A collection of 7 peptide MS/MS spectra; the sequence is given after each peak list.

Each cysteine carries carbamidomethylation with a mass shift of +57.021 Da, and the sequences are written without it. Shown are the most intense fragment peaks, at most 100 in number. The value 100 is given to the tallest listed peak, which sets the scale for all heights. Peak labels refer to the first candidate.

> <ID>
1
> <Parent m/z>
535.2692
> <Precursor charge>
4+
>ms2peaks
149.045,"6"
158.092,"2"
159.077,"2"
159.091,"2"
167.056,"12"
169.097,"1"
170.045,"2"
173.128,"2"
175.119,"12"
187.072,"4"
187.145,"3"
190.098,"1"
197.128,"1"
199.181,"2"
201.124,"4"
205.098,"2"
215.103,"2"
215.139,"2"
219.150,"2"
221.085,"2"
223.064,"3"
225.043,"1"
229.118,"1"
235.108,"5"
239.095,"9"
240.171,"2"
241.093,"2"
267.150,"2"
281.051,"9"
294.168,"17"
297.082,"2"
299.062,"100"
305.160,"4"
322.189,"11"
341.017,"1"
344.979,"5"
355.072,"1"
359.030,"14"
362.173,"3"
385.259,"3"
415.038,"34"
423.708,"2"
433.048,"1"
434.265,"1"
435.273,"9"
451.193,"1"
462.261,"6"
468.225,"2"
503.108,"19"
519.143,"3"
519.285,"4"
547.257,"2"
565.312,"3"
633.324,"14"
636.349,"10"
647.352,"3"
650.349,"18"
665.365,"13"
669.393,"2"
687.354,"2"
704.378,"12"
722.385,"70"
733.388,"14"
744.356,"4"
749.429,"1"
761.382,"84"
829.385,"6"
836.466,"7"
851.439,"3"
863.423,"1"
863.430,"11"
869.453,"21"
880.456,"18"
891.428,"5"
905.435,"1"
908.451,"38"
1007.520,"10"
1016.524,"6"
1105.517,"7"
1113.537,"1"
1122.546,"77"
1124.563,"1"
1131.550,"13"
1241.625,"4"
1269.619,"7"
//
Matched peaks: 175.119 y1 +R, 322.189 y2 +F, 435.273 y3 +L, 665.365 y5 +ET, 722.385 y6 +G, 869.453 y7 +F, 1016.524 y8 +F, 1131.550 y9 +D, 294.168 b2 +RH, 462.261 b4 +PA, 519.285 b5 +G, 633.324 b6 +N, 761.382 b7 +Q, 908.451 b8 +F, 1007.520 b9 +V, 1122.546 b10 +D, 1269.619 b11 +F, 158.092 y1-NH3, 305.160 y2-NH3, 647.352 y5-H2O, 704.378 y6-H2O, 851.439 y7-H2O, 1113.537 y9-H2O, 744.356 b7-NH3, 891.428 b8-NH3, 1105.517 b10-NH3, 434.265 a4, 733.388 a7, 880.456 a8, 1241.625 a11, 159.077 GE-CO internal, 169.097 PA internal, 187.072 GE internal, 187.145 TL-CO internal, 197.128 TL-H2O internal, 205.098 FG internal, 215.103 VD internal, 215.139 TL internal, 362.173 FVD internal
Candidate: RHPAGNQFVDFFGETLFR, probability 99%
Formula: C99H140N28O26
Matched intensity: 61%

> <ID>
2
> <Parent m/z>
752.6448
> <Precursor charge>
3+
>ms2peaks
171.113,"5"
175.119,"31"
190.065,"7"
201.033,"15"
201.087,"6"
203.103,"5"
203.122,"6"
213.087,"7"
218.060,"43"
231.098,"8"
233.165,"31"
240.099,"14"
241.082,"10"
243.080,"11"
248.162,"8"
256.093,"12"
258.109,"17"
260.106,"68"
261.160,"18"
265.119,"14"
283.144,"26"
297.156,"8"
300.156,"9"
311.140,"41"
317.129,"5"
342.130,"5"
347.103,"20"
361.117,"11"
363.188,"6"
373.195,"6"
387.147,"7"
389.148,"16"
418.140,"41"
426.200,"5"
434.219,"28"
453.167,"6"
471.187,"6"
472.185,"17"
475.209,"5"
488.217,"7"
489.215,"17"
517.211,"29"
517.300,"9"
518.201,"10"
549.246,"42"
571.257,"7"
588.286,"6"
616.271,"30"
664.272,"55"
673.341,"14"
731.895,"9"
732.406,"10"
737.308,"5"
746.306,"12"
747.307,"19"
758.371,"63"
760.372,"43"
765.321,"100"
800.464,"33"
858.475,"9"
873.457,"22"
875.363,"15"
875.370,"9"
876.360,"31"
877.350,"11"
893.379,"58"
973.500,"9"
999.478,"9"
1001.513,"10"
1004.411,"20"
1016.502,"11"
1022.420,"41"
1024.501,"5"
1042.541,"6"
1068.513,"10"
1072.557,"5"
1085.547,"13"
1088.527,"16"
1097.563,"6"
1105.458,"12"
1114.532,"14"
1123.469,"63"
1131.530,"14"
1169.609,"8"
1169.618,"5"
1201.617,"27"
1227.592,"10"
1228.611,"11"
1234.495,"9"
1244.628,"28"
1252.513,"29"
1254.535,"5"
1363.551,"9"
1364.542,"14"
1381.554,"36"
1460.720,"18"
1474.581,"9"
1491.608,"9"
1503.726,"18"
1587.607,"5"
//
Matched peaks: 175.119 y1 +R, 434.219 y3 +CV, 549.246 y4 +D, 664.272 y5 +D, 765.321 y6 +T, 893.379 y7 +Q, 1022.420 y8 +E, 1123.469 y9 +T, 1252.513 y10 +E, 1381.554 y11 +E, 218.060 b2 +GC, 347.103 b3 +E, 418.140 b4 +A, 517.211 b5 +V, 616.271 b6 +V, 875.370 b8 +MQ, 1004.411 b9 +E, 1363.551 b12 +ETE, 1491.608 b13 +Q, 876.360 y7-NH3, 1105.458 y9-H2O, 746.306 y12-H2O²⁺, 1474.581 b13-NH3, 190.065 a2, 489.215 a5, 171.113 AV internal, 201.087 EA internal, 203.103 ET-CO internal, 213.087 ET-H2O internal, 231.098 ET internal, 240.099 QE-H2O internal, 258.109 QE internal, 260.106 MQ internal, 300.156 EAV internal, 361.117 CEA internal, 389.148 MQE internal, 488.217 VMQE internal
Candidate: GCEAVVMQEETEQTDDCVR, probability 99%
Formula: C87H142N26O38S3
Matched intensity: 53%

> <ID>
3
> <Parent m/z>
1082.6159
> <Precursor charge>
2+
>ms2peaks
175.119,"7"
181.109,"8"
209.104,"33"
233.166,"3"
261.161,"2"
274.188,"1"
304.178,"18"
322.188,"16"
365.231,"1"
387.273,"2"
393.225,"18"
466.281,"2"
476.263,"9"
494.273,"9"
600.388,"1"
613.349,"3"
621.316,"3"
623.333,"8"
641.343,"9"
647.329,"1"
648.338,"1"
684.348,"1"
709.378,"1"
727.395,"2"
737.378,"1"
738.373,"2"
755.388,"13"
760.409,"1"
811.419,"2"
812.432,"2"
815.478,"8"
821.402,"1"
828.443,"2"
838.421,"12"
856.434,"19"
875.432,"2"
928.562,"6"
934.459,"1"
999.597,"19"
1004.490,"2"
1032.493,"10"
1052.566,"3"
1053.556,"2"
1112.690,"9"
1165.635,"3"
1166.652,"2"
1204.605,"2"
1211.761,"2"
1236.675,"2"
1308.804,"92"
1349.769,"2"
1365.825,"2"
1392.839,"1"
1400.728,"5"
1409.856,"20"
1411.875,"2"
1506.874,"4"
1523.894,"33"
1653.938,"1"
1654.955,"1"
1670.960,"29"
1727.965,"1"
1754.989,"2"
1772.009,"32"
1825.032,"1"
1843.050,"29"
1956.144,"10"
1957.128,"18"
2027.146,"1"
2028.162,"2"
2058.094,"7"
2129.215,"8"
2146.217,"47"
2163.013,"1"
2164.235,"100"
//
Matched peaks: 175.119 y1 +R, 274.188 y2 +V, 387.273 y3 +L, 600.388 y5 +NV, 815.478 y7 +NT, 928.562 y8 +I, 999.597 y9 +A, 1112.690 y10 +I, 1211.761 y11 +V, 1308.804 y12 +P, 1409.856 y13 +T, 1523.894 y14 +N, 1670.960 y15 +F, 1772.009 y16 +T, 1843.050 y17 +A, 1956.144 y18 +L, 2027.146 y19 +A, 209.104 b2 +HA, 322.188 b3 +L, 393.225 b4 +A, 494.273 b5 +T, 641.343 b6 +F, 755.388 b7 +N, 856.434 b8 +T, 1052.566 b10 +PV, 1165.635 b11 +I, 1236.675 b12 +A, 1349.769 b13 +I, 1392.839 y13-NH3, 1506.874 y14-NH3, 1653.938 y15-NH3, 1754.989 y16-NH3, 1825.032 y17-H2O, 304.178 b3-H2O, 476.263 b5-H2O, 623.333 b6-H2O, 737.378 b7-H2O, 838.421 b8-H2O, 181.109 a2, 365.231 a4, 466.281 a5, 613.349 a6, 727.395 a7, 828.443 a8, 2164.235 precursor, 1654.955 y15-NH3 isotope, 2028.162 y19 isotope
Candidate: HALATFNTPVIAINTNVLVR, probability 99%
Formula: C98H162N28O27
Matched intensity: 82%

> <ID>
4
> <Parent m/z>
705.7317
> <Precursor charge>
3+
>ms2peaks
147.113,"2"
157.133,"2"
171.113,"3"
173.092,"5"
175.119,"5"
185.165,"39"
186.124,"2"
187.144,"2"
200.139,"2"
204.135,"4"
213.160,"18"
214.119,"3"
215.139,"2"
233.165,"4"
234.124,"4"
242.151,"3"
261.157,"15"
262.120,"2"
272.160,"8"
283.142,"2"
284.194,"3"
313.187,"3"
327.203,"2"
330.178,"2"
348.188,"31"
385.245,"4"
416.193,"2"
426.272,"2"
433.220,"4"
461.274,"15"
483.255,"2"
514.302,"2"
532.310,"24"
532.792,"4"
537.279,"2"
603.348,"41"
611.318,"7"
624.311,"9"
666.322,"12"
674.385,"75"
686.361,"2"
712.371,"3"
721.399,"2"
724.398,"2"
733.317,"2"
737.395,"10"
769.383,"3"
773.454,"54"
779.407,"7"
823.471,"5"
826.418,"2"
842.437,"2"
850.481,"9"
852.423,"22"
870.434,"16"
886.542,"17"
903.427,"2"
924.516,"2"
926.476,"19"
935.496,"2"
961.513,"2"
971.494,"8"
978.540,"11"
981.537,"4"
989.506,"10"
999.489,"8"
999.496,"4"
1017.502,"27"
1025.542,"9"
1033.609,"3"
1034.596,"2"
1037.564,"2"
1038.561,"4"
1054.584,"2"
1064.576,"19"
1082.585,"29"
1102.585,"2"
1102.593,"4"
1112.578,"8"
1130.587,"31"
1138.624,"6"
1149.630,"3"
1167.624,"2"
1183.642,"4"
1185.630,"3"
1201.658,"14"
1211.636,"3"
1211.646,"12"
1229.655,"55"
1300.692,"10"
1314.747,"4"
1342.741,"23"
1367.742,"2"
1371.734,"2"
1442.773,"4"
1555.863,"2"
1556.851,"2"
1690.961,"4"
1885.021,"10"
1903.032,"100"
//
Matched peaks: 147.113 y1 +K, 204.135 y2 +G, 261.157 y3 +G, 348.188 y4 +S, 461.274 y5 +I, 532.310 y6 +A, 603.348 y7 +A, 674.385 y8 +A, 773.454 y9 +V, 886.542 y10 +L, 1033.609 y11 +F, 1690.961 y17, 1903.032 y19 +PD, 213.160 b2 +VL, 823.471 b7, 924.516 b8 +T, 981.537 b9 +G, 1082.585 b10 +T, 1229.655 b11 +F, 1342.741 b12 +L, 186.124 y2-H2O, 330.178 y4-H2O, 514.302 y6-H2O, 1885.021 y19-H2O, 1064.576 b10-H2O, 532.792 b10-H2O²⁺, 1211.646 b11-H2O, 185.165 a2, 1201.658 a11, 1314.747 a12, 171.113 VA internal, 214.119 AAA internal, 242.151 VAA internal, 272.160 AIS internal, 313.187 VAAA internal, 327.203 AAAI internal, 611.318 PDRIE internal
Candidate: VLPDRIETGTFLVAAAISGGK, probability 99%
Formula: C95H159N25O29
Matched intensity: 65%

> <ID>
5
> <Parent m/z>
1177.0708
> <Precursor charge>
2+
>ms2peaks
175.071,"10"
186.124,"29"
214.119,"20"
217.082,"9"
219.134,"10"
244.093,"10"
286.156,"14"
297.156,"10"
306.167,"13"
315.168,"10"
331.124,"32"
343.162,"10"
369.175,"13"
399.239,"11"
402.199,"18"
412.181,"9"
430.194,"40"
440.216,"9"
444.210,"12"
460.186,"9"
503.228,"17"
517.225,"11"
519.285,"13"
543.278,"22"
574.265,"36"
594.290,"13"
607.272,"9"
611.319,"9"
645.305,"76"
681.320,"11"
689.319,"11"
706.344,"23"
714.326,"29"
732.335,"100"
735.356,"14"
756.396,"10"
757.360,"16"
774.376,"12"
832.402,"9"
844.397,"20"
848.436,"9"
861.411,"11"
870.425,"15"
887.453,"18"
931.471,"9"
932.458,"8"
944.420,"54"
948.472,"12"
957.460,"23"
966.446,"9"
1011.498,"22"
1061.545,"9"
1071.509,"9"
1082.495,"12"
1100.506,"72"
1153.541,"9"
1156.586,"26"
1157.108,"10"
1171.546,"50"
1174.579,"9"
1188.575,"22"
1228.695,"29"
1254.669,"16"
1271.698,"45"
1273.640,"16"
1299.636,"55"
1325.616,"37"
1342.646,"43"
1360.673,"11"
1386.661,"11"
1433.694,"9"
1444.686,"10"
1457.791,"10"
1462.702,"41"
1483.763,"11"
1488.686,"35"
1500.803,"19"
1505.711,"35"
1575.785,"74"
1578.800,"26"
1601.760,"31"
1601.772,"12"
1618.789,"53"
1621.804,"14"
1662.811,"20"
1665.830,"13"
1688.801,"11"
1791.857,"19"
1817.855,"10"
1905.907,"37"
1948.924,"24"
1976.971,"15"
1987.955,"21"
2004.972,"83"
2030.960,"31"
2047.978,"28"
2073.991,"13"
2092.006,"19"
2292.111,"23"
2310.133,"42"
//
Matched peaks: 219.134 y2 +SL, 306.167 y3 +S, 519.285 y5 +NV, 735.356 y7 +SE, 848.436 y8 +L, 1011.498 y9 +Y, 1578.800 y15, 1665.830 y16 +S, 186.124 b2 +GK, 315.168 b3 +E, 503.228 b5 +GM, 1342.646 b14, 1505.711 b15 +Y, 1618.789 b16 +L, 1948.924 b19 +SEN, 2047.978 b20 +V, 297.156 b3-H2O, 1325.616 b14-NH3, 1488.686 b15-NH3, 1601.760 b16-NH3, 1688.801 b17-NH3, 1817.855 b18-NH3, 966.446 b19-NH3²⁺, 2030.960 b20-NH3, 331.124 SEN internal, 343.162 ENV internal, 369.175 PDGV internal, 430.194 SENV internal, 440.216 PDGVA internal, 444.210 LSEN internal
Candidate: GKEGMNASPDGVAKYLSENVSSL, probability 98%
Formula: C99H161N27O37S
Matched intensity: 29%

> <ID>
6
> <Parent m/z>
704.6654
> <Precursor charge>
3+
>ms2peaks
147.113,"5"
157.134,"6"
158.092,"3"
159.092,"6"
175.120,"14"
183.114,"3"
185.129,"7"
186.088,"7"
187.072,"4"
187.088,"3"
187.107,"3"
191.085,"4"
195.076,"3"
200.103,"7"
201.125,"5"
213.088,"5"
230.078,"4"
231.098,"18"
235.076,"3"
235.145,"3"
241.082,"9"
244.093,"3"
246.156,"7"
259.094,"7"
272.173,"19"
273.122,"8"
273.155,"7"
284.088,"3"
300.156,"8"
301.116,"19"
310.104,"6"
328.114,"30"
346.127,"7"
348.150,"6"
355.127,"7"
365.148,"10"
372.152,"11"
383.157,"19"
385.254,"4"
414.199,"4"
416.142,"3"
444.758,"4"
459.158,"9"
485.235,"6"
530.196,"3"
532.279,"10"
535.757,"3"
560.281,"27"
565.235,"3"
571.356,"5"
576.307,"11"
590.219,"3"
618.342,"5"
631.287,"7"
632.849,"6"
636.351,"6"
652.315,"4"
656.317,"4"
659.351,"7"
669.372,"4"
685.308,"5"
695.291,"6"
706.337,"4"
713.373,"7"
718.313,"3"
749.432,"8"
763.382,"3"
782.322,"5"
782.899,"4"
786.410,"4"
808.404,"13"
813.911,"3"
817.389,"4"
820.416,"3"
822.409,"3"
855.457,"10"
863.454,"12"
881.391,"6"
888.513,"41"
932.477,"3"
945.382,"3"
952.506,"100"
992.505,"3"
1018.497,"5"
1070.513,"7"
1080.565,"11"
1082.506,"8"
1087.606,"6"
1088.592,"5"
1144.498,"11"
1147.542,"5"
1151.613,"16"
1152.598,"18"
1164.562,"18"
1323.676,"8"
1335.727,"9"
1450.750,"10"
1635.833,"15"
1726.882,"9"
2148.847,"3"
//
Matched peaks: 175.120 y1 +R, 272.173 y2 +P, 385.254 y3 +I, 571.356 y5 +SV, 855.457 y7 +HM[Oxidation], 952.506 y8 +P, 1080.565 y9 +Q, 1151.613 y10 +A, 576.307 y10²⁺, 632.849 y11²⁺ +I, 1335.727 y12 +A, 1450.750 y13 +D, 782.899 y14²⁺ +N, 1635.833 y15 +A, 259.094 b2 +EE, 346.127 b3 +S, 158.092 y1-NH3, 888.513 y8-CH4SO, 532.279 y9-NH3²⁺, 1087.606 y10-CH4SO, 659.351 y12-H2O²⁺, 241.082 b2-H2O, 328.114 b3-H2O, 459.158 b4-H2O, 530.196 b5-H2O, 231.098 a2, 300.156 DAI internal, 301.116 AND internal, 372.152 ANDA internal, 414.199 NDAI internal
Candidate: EESMANDAIAQPHM[Oxidation]SVIPR, probability 99%
Formula: C87H142N26O31S2
Matched intensity: 50%

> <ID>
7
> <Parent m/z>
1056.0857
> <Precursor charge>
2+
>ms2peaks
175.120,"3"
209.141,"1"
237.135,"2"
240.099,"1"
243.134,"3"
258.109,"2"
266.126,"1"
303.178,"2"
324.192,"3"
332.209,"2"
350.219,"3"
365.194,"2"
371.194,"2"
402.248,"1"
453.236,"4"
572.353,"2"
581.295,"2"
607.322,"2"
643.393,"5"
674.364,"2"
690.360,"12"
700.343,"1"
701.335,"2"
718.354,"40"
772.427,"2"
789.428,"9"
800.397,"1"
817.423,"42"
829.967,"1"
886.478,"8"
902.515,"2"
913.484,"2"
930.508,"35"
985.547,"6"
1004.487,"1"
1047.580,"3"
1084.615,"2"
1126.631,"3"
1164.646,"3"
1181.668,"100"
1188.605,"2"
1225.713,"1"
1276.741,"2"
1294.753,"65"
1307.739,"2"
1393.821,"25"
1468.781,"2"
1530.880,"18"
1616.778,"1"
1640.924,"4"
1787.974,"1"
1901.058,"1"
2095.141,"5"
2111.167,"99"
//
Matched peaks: 175.120 y1 +R, 303.178 y2 +Q, 402.248 y3 +V, 572.353 y5 +GL, 643.393 y6 +A, 772.427 y7 +E, 886.478 y8 +N, 985.547 y9 +V, 1084.615 y10 +V, 1181.668 y11 +P, 1294.753 y12 +L, 1393.821 y13 +V, 1530.880 y14 +H, 829.967 y15²⁺ +Q, 1787.974 y16 +E, 1901.058 y17 +L, 324.192 b3 +[Gln->pyro-Glu]-QVL, 453.236 b4 +E, 581.295 b5 +Q, 718.354 b6 +H, 817.423 b7 +V, 930.508 b8 +L, 1126.631 b10 +PV, 1468.781 b13 +VNE, 1164.646 y11-NH3, 1276.741 y12-H2O, 1640.924 y15-H2O, 700.343 b6-H2O, 701.335 b6-NH3, 800.397 b7-NH3, 913.484 b8-NH3, 690.360 a6, 789.428 a7, 902.515 a8, 1047.580 precursor-NH3²⁺, 2111.167 precursor, 209.141 HV-CO internal, 237.135 HV internal, 240.099 EQ-H2O internal, 243.134 LE internal, 258.109 EQ internal, 266.126 QH internal, 350.219 HVL internal, 365.194 QHV internal, 371.194 LEQ internal
Candidate: [Gln->pyro-Glu]-QVLEQHVLPVVNEAGLVQR, probability 99%
Formula: C94H155N27O28
Matched intensity: 97%

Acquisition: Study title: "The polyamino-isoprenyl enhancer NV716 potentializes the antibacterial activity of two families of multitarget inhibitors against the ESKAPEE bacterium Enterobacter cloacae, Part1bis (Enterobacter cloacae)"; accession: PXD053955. The sample was sourced from Enterobacter cloacae. Cleavage enzyme: trypsin. Run on Q Exactive Plus. The peak lists were processed by MaxQuant, which moves fragments of known charge to their 1+ m/z.